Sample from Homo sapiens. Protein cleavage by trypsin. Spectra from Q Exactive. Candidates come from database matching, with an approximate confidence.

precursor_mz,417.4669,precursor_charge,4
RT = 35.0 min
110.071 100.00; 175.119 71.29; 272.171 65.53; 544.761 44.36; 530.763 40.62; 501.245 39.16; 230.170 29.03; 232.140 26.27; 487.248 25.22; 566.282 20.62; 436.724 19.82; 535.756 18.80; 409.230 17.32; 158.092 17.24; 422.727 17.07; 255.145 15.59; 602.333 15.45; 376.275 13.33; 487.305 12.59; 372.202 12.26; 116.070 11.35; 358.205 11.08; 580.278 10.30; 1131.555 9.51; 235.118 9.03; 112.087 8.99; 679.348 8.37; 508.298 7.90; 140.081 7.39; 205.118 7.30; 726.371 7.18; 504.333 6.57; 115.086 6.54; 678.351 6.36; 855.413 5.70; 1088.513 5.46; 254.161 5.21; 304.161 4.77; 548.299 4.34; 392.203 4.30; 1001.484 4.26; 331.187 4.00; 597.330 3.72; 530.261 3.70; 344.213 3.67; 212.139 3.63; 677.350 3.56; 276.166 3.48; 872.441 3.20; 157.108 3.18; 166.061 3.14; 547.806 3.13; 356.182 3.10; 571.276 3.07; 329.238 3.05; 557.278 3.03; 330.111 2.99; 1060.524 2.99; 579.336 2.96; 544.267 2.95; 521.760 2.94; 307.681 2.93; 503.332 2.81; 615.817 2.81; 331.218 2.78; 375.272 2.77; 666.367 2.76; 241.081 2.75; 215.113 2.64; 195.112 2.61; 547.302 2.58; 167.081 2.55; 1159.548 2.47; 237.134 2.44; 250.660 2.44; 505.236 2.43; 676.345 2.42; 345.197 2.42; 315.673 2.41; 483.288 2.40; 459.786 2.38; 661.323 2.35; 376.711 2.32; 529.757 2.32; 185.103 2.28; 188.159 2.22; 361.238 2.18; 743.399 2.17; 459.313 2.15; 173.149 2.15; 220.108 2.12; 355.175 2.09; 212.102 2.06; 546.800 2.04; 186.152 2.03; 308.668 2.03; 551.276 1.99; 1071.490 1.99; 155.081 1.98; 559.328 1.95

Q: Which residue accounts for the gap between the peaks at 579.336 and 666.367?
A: Between the peaks lies a gap of 87.031, matching serine (S), for which the residue mass is 87.032.

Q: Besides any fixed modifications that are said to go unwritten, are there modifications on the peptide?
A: Yes, record a TMT 6/10/11-plex tag on the N-terminus and deamidation on Q5.

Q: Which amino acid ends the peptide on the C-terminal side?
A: R, arginine.

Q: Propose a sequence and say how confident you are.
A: (+229.16)-NRNEQ(+0.98)ESAVHPR (0.99)

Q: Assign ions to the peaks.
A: 175.119 [y1] | 272.171 [y2] | 409.230 [y3] | 205.118 [y3++] | 508.298 [y4] | 579.336 [y5] | 666.367 [y6] | 344.213 [b1] | 250.660 [b2++] | 307.681 [b3++] | 743.399 [b4] | 372.202 [b4++] | 872.441 [b5] | 436.724 [b5++] | 1001.484 [b6] | 501.245 [b6++] | 1088.513 [b7] | 544.761 [b7++] | 1159.548 [b8] | 580.278 [b8++] | 157.108 [y1-H2O] | 158.092 [y1-NH3] | 254.161 [y2-H2O] | 255.145 [y2-NH3] | 392.203 [y3-NH3] | 483.288 [b2-NH3] | 597.330 [b3-NH3] | 726.371 [b4-NH3] | 855.413 [b5-NH3] | 1071.490 [b7-NH3] | 535.756 [b7-H2O++] | 571.276 [b8-H2O++] | 1060.524 [a7] | 1131.555 [a8] | 235.118 [HP internal] | 237.134 [VH internal] | 110.071 [imm(H)] | 112.087 [imm(R-NH3)] | 230.170 [intact tag]

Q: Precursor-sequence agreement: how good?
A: Calculated m/z: 417.4669; error: -0.1 ppm.